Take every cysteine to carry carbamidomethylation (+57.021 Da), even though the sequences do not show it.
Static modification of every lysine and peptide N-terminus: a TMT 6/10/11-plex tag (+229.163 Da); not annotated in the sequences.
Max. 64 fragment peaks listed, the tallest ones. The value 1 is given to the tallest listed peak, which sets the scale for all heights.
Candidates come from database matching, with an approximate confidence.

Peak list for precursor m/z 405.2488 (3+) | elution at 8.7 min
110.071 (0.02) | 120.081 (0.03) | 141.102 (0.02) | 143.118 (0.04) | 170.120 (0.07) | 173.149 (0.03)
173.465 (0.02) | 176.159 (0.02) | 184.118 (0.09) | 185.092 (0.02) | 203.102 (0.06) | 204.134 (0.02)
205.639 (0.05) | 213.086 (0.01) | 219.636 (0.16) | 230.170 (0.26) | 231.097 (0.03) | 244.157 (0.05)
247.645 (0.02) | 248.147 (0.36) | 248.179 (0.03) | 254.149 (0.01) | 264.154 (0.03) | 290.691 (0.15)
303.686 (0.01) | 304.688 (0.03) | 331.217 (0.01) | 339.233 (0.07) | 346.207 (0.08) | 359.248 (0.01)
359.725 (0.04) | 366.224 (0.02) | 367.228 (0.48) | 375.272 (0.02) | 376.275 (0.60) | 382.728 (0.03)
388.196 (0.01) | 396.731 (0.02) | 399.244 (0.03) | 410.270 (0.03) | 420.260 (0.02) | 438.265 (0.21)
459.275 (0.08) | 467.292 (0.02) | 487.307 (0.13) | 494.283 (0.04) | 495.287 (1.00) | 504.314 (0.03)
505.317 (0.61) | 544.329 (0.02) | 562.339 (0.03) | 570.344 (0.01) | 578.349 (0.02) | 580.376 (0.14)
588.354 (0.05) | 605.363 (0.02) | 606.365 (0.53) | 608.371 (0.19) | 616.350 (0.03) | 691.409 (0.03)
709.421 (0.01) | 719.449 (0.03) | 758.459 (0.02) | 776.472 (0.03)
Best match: HAGLTEK
Confidence: 0.99
Calculated monoisotopic mass: 1212.7232 Da
Precursor error: +1.1 ppm
Explained intensity: 84%
From protein: acetyl-CoA C-acetyltransferase (CTHT_0054890, G0SBV1)
Neutral mass: 1212.725 Da
Ions assigned: 376.275 -> y(1); 505.317 -> y(2); 606.365 -> y(3); 303.686 -> y(3)^2; 719.449 -> y(4); 776.472 -> y(5); 367.228 -> b(1); 184.118 -> b(1)^2; 438.265 -> b(2); 219.636 -> b(2)^2; 495.287 -> b(3); 248.147 -> b(3)^2; 608.371 -> b(4); 304.688 -> b(4)^2; 709.421 -> b(5); 359.248 -> y(1)-17; 487.307 -> y(2)-18; 244.157 -> y(2)-18^2; 588.354 -> y(3)-18; 758.459 -> y(5)-18; 691.409 -> b(5)-18; 346.207 -> b(5)-18^2; 339.233 -> a(1); 410.270 -> a(2); 467.292 -> a(3); 580.376 -> a(4); 399.244 -> precursor-18^3; 203.102 -> TE-28 internal; 213.086 -> TE-18 internal; 231.097 -> TE internal; 110.071 -> imm. H; 230.170 -> whole tag

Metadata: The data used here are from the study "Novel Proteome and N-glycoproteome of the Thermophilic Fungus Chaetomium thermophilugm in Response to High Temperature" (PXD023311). The sample under study is from Thermochaetoides thermophila. The sample: strain: CGMCC 3.17990; material: mycelium; medium: CCM medium; time: 3 days growth; temperature: 30, 50 and 55 °C mixed in one TMT set; fraction: 1. Digestion: trypsin. Tandem mass spectra were obtained on Q Exactive Plus by means of HCD fragmentation.